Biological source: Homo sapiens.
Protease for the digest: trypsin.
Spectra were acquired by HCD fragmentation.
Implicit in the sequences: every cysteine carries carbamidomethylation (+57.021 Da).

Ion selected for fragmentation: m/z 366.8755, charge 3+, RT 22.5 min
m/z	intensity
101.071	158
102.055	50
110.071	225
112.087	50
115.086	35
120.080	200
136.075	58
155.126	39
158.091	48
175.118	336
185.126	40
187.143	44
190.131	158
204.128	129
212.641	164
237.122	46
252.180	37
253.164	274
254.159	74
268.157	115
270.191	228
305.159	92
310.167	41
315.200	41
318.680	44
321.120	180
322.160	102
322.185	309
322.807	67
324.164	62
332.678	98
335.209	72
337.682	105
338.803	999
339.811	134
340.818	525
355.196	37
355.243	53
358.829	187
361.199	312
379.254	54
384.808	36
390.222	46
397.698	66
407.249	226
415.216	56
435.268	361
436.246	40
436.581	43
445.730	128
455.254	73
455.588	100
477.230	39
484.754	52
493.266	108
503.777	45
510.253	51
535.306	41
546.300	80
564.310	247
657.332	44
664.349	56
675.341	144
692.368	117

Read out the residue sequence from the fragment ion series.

The precursor at m/z 366.8755, charge 3+, has a neutral mass of 1097.605 Da.

Reading from the C-terminal end, the y series starts at water plus a proton (19.018):
y1 175.118: +156.100 = R
y2 322.185: +147.067 = F
y3 435.268: +113.083 = L/I
y4 564.310: +129.042 = E
y5 692.368: +128.058 = Q
MH+ exceeds the last y ion by 406.24, corresponding to a gap of unknown composition

Here is the b series, read from the N-terminus and starting from a proton (1.007):
b2 270.191: +269.184 = a gap that fits L/I + R (order open)
b3 407.249: +137.058 = H
b4 535.306: +128.057 = Q
b5 664.349: +129.043 = E
Going from the last b ion to the whole peptide (MH+ minus water): 416.25 = a gap of unknown composition

Partial sequence: [269.184]HQELFR. Read L as L or I.

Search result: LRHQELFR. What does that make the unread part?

269.184: LR, 269.185 by calculation
The whole peptide comes to 1097.609 Da, against 1097.605 measured.

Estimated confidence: confident
Assigned peaks: 101.071 = immonium Q, 102.055 = immonium E, 110.071 = immonium H, 112.087 = immonium R-NH3, 120.080 = immonium F, 158.091 = y1-NH3, 175.118 = y1, 204.128 = b3(2+), 252.180 = b2-H2O, 253.164 = b2-NH3, 268.157 = b4(2+), 270.191 = b2, 305.159 = y2-NH3, 322.185 = y2, 324.164 = b5-NH3(2+), 332.678 = b5(2+), 337.682 = y5-H2O(2+), 361.199 = prec-NH3(3+), 379.254 = a3, 390.222 = b3-NH3, 407.249 = b3, 415.216 = y6(2+), 435.268 = y3, 484.754 = y7-NH3(2+), 493.266 = y7(2+), 535.306 = b4, 546.300 = y4-H2O, 564.310 = y4, 664.349 = b5, 675.341 = y5-NH3, 692.368 = y5